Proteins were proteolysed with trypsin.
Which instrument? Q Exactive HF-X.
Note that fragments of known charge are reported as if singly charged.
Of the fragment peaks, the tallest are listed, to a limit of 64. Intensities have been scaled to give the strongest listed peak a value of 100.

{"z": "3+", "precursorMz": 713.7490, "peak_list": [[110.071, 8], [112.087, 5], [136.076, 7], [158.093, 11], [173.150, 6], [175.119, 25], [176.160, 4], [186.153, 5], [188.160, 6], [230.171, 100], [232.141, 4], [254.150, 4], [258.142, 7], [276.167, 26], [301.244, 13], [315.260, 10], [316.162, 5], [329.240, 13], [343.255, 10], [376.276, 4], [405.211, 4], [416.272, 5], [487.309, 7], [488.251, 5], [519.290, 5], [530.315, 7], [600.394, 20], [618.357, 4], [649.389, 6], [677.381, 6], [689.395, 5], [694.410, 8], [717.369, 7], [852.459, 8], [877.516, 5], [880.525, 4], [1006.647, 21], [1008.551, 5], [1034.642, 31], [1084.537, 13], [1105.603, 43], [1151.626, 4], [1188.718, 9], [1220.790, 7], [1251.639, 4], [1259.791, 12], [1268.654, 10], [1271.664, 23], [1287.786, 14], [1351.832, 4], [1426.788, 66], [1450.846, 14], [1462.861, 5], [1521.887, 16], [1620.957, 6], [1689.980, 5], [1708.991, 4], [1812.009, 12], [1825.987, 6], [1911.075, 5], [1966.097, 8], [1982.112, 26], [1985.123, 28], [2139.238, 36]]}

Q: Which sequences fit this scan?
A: (tmt)-VSNFK(tmt)PGVYAVSVTGR
Assignment confidence: 0.99

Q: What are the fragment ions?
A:
  112.087 imm(R-NH3)
  136.076 imm(Y)
  158.093 y1-NH3
  175.119 y1
  230.171 cleaved tag
  232.141 y2
  254.150 int PGV
  301.244 a1
  316.162 y3-NH3
  329.240 b1
  416.272 b2
  488.251 int PGVYA
  519.290 y5
  530.315 b3
  618.357 y6
  649.389 a4
  677.381 b4
  689.395 y7
  852.459 y8
  1006.647 a5
  1008.551 y10
  1034.642 b5
  1105.603 y11
  1188.718 b7
  1259.791 a8
  1287.786 b8
  1450.846 b9
  1462.861 y12
  1521.887 b10
  1620.957 b11
  1689.980 b12-H2O
  2139.238 parent

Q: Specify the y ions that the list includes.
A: y1, y2, y5, y6, y7, y8, y10, y11 and y12.

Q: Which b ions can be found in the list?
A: b1, b2, b3, b4, b5, b7, b8, b9, b10 and b11.

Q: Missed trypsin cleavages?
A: The peptide contains none.